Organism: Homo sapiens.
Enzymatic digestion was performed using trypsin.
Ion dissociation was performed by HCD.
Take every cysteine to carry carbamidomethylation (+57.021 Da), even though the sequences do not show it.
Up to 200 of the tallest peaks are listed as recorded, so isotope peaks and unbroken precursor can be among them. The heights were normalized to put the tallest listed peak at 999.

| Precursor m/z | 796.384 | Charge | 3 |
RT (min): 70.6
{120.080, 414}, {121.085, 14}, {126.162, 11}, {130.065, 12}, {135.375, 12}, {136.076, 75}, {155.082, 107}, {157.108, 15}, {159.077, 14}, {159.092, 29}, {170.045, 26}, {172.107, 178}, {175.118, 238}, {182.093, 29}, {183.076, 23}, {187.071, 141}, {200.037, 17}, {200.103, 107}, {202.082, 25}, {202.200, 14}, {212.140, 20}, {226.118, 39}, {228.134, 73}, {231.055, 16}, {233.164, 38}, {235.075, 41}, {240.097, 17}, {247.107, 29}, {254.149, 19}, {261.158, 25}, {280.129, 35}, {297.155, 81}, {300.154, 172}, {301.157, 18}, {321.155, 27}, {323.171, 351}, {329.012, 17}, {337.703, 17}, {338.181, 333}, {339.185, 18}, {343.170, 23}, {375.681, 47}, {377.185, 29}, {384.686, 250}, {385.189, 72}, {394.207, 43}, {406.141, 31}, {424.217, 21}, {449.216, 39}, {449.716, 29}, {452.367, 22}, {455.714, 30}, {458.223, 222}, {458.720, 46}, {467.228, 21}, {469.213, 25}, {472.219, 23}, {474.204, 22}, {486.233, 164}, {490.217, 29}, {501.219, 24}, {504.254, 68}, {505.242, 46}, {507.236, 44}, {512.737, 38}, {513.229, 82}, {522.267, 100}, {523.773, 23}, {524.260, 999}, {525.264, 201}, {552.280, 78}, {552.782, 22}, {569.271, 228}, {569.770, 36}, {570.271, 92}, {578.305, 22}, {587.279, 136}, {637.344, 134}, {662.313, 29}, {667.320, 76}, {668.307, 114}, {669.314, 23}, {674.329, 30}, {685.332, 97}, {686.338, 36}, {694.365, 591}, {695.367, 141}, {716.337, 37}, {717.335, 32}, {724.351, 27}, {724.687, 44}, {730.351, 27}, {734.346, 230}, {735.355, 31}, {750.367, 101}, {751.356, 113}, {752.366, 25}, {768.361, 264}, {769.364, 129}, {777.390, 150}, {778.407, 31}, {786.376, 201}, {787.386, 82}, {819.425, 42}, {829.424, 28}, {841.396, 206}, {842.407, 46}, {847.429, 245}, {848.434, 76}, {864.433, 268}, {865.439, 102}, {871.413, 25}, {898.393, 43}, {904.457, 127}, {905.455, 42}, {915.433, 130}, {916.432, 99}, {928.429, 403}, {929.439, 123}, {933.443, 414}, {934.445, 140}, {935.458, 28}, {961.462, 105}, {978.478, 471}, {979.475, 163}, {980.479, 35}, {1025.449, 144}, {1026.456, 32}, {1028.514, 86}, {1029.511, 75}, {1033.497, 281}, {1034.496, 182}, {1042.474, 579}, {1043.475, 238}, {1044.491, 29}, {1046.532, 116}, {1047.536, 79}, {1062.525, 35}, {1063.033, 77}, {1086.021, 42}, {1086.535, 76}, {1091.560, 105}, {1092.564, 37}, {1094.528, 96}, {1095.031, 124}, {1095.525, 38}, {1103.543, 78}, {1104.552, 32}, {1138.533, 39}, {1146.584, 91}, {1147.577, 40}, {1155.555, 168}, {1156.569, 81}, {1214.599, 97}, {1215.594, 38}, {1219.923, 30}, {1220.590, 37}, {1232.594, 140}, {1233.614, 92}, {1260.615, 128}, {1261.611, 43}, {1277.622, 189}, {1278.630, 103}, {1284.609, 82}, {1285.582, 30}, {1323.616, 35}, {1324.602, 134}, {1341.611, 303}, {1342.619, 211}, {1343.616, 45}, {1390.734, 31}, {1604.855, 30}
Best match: QAPPQYTFIGELNSM(+15.99)GIWYR - very high
Mods: oxidation on M15 | Molecular formula: C110H159N27O31S | Monoisotopic mass: 2386.1416 Da | Bond coverage: 18 of 19 | Protein match: Multivesicular body subunit 12B (MVB12B, Q9H7P6) | Protein positions: 171-190 | Organism: Homo sapiens | Order not fixed by the main ion series: Q1-A2
Annotation: 175.118 y1, 338.181 y2, 524.260 y3, 637.344 y4, 694.365 y5, 841.396 y6, 928.429 y7, 1042.474 y8, 1155.555 y9, 1284.609 y10, 1341.611 y11, 1094.528 y18++, 200.103 b2, 297.155 b3, 394.207 b4, 522.267 b5, 685.332 b6, 786.376 b7, 933.443 b8, 1046.532 b9, 1103.543 b10, 1232.594 b11, 157.108 y1-H2O, 321.155 y2-NH3, 507.236 y3-NH3, 864.433 y7-CH4SO, 455.714 y7-H2O++, 978.478 y8-CH4SO, 1025.449 y8-NH3, 512.737 y8-H2O++, 513.229 y8-NH3++, 1091.560 y9-CH4SO, 1138.533 y9-NH3, 569.271 y9-H2O++, 1277.622 y11-CH4SO, 1323.616 y11-H2O, 1324.602 y11-NH3, 662.313 y11-H2O++, 1062.525 y18-CH4SO++, 1086.021 y18-NH3++, 182.093 b2-H2O, 183.076 b2-NH3, 280.129 b3-NH3, 377.185 b4-NH3, 504.254 b5-H2O, 505.242 b5-NH3, 667.320 b6-H2O, 668.307 b6-NH3, 768.361 b7-H2O, 915.433 b8-H2O, 1028.514 b9-H2O, 1086.535 b10-NH3, 172.107 a2, 905.455 a8, 159.077 internal-GE-CO, 187.071 internal-GE, 202.082 internal-NS, 226.118 internal-PQ, 228.134 internal-LN, 233.164 internal-FI-CO, 235.075 internal-SM(+15.99), 261.158 internal-FI, 300.154 internal-IGE, 323.171 internal-PPQ, 406.141 internal-NSM(+15.99)G, 486.233 internal-PPQY, 587.279 internal-PPQYT, 734.346 internal-PPQYTF, 120.080 imm. F, 136.076 imm. Y, 159.092 imm. W, 121.085 imm. F iso1, 301.157 internal-IGE iso1, 339.185 y2 iso1, 525.264 y3 iso1, 569.770 y9-H2O++ iso1, 669.314 b6-NH3 iso1, 686.338 b6 iso1, 695.367 y5 iso1, 735.355 internal-PPQYTF iso1, 769.364 b7-H2O iso1, 787.386 b7 iso1, 842.407 y6 iso1, 865.439 y7-CH4SO iso1, 916.432 b8-H2O iso1, 929.439 y7 iso1, 934.445 b8 iso1, 979.475 y8-CH4SO iso1, 980.479 y8-CH4SO iso2, 1026.456 y8-NH3 iso1, 1029.511 b9-H2O iso1, 1043.475 y8 iso1, 1047.536 b9 iso1, 1063.033 y18-CH4SO++ iso1, 1092.564 y9-CH4SO iso1, 1095.031 y18++ iso1, 1095.525 y18++ iso2, 1104.552 b10 iso1, 1278.630 y11-CH4SO iso1, 1342.619 y11 iso1, 1343.616 y11 iso2